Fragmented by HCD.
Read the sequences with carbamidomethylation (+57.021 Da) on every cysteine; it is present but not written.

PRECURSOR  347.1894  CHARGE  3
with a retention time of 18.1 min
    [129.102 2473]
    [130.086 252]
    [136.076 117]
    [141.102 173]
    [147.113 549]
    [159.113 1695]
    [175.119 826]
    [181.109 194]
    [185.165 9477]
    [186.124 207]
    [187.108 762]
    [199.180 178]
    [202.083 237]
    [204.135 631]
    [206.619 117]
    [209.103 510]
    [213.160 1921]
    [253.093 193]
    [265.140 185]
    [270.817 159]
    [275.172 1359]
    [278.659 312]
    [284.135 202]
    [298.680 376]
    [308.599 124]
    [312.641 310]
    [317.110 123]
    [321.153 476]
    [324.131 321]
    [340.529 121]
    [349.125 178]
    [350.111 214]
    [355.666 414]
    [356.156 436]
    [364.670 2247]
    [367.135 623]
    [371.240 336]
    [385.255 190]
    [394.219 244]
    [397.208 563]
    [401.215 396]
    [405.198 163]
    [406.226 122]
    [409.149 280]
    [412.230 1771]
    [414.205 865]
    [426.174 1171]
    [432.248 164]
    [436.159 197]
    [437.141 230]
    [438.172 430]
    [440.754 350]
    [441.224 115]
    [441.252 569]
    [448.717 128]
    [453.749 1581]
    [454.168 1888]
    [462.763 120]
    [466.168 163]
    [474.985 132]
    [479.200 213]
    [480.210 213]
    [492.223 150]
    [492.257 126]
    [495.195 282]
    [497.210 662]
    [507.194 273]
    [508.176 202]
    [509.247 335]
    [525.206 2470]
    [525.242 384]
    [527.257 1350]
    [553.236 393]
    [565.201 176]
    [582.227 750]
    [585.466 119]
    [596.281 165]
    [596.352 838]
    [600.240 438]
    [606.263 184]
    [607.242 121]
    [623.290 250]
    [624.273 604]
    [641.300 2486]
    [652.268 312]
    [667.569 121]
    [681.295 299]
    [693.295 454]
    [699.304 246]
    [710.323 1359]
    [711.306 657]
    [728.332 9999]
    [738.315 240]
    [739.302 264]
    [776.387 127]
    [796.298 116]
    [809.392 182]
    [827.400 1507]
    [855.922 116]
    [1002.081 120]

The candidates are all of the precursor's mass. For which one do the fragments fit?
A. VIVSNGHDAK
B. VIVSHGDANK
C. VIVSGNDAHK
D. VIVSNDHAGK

Answer: D
Count of matched b and y ions: 9 for A, 8 for B, 8 for C and 13 for D.

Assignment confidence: 0.99
Peaks accounted for: 147.113 y1, 204.135 y2, 275.172 y3, 412.230 y4, 206.619 y4²⁺, 527.257 y5, 641.300 y6, 321.153 y6²⁺, 728.332 y7, 364.670 y7²⁺, 827.400 y8, 414.205 y8²⁺, 213.160 b2, 129.102 y1-H2O, 130.086 y1-NH3, 186.124 y2-H2O, 187.108 y2-NH3, 394.219 y4-H2O, 509.247 y5-H2O, 623.290 y6-H2O, 624.273 y6-NH3, 312.641 y6-NH3²⁺, 710.323 y7-H2O, 711.306 y7-NH3, 355.666 y7-H2O²⁺, 356.156 y7-NH3²⁺, 809.392 y8-H2O, 405.198 y8-H2O²⁺, 185.165 a2, 181.109 int(HA-CO), 202.083 int(SN), 209.103 int(HA), 253.093 int(DH), 317.110 int(SND), 324.131 int(DHA), 367.135 int(NDH), 438.172 int(NDHA), 454.168 int(SNDH)